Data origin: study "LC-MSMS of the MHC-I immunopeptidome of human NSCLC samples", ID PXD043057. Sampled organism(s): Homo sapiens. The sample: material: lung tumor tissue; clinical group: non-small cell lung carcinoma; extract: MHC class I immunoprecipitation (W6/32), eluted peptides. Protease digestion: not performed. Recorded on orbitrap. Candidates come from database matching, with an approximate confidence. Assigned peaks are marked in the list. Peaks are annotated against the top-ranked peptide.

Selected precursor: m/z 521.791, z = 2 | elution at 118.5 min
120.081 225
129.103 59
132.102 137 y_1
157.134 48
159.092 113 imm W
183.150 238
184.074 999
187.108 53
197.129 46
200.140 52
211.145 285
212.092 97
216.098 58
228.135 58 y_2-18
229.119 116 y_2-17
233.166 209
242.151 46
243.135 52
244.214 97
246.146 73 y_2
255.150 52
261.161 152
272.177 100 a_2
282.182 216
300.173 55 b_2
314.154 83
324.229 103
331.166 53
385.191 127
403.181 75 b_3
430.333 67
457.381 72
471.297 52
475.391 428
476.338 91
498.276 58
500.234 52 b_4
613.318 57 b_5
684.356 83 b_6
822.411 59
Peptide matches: {"WLCPLALNL": 0.99}
Calculated mass: 1041.5681 Da | Backbone bonds with an ion: 7 of 8 | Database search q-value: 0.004 | From protein: Pulmonary surfactant-associated protein A1 (SFTPA1, Q8IWL2) | Protein positions: 2-10 | Organism: Homo sapiens | Neutral mass: 1041.567 Da | Order not fixed by the main ion series: W1-L2